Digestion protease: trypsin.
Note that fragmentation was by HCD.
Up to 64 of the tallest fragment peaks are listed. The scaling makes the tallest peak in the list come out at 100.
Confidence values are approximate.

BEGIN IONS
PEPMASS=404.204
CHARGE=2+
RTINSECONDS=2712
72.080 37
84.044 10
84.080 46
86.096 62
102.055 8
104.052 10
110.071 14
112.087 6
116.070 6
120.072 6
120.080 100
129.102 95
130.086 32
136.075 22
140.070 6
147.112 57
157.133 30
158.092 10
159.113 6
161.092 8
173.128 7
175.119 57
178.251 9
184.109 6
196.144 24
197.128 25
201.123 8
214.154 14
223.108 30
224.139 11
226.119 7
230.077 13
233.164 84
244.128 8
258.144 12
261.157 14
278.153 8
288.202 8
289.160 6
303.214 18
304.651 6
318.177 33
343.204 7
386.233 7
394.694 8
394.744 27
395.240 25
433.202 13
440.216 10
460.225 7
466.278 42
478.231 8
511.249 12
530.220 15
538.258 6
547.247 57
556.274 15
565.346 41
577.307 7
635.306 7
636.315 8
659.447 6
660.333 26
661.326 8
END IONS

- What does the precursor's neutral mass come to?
  806.393 Da = 2 × (m/z − 1.00728).

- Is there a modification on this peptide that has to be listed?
  No, nothing to report.

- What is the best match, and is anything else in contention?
  FINDGNK (prob. 99%)

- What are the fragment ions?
  84.080 imm(K-NH3), 86.096 imm(L/I), 120.080 imm(F), 129.102 y1-H2O+, 130.086 y1-NH3+, 147.112 y1+, 233.164 a2+, 244.128 y2-NH3+, 261.157 b2+, 318.177 y3+, 433.202 y4+, 530.220 b5-NH3+, 547.247 b5+, 660.333 y6+

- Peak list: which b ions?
  b2 and b5.

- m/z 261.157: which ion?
  Ion b2+ is the peak at m/z 261.157: the first 2 residues (FI), charge 1+.

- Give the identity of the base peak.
  The peak at m/z 120.080 comes from imm(F), that is, the immonium ion of phenylalanine.

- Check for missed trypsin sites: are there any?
  No, none.